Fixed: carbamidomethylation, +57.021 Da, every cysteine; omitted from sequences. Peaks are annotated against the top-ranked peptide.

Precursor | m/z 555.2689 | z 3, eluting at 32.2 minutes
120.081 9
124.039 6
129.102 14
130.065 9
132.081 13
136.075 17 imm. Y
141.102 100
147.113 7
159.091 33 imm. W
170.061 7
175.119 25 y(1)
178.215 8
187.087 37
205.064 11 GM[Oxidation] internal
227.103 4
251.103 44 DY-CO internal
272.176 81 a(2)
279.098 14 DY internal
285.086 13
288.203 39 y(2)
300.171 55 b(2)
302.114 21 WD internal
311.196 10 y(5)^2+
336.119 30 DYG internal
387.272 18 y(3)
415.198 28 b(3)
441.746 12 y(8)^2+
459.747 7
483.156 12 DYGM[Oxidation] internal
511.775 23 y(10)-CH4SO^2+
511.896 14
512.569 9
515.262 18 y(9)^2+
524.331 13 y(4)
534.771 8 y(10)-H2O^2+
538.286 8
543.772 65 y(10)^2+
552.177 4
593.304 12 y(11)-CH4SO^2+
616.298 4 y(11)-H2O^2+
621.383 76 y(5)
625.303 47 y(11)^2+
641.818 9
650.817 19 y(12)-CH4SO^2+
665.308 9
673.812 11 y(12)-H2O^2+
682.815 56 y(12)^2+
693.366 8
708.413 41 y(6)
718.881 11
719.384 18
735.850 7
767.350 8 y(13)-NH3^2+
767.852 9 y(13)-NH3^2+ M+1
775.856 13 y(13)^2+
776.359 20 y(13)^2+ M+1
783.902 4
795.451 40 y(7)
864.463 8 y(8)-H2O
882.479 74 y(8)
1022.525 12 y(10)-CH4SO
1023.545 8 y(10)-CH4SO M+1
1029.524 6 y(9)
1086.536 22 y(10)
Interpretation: LWDYGM[Oxidation]SSSPHVLR (99%)
Chemical formula: C74H110N20O22S | Calculated mass: 1662.7824 Da | Explained intensity: 76% | Cleavages seen: 13 of 13 | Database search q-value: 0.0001

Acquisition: Fragmentation: HCD; instrument: Orbitrap Fusion ETD. The peptides are synthetic standards.